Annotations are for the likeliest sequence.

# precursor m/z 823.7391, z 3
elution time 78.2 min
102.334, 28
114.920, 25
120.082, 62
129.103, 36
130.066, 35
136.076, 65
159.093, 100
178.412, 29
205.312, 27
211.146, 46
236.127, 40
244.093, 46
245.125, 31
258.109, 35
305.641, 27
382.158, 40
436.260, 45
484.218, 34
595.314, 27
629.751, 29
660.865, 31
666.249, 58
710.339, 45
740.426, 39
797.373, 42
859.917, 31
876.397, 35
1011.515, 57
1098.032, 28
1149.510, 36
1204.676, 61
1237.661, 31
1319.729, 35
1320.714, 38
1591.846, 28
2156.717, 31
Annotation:
y1-H2O 129.103
imm Y 136.076
imm W 159.093
internal PL 211.146
b7++ 382.158
y5 595.314
y12++ 660.865
b6 666.249
y6 710.339
y7 797.373
b8 876.397
y9 1011.515
b10 1149.510
y12 1320.714
First choice: HSDPNDPLSWPLVTLSN[+0.9840]GEVYK (90%)
Mods: deamidation on N17; Formula: C111H165N27O37; Precursor mass error: +3.8 ppm; Matched intensity: 46%; Bonds covered: 8 of 21; Measured neutral mass: 2468.195 Da; Order not shown by the fragments: H1-D6, S9-W10, P11-V13, T14-L15, G18-K22

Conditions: Taxonomy: Saccharomyces cerevisiae. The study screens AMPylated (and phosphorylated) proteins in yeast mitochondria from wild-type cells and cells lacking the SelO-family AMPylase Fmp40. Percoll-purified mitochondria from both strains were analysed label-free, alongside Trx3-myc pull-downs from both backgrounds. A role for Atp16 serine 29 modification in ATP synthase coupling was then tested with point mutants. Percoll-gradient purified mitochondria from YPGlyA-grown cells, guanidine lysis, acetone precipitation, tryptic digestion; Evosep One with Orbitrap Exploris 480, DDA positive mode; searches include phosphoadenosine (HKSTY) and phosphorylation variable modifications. The sample: material: mitochondria; genotype: wild type; method: Orbitrap Exploris 480, DDA positive mode. The digest was prepared with trypsin. Which fragmentation method? HCD.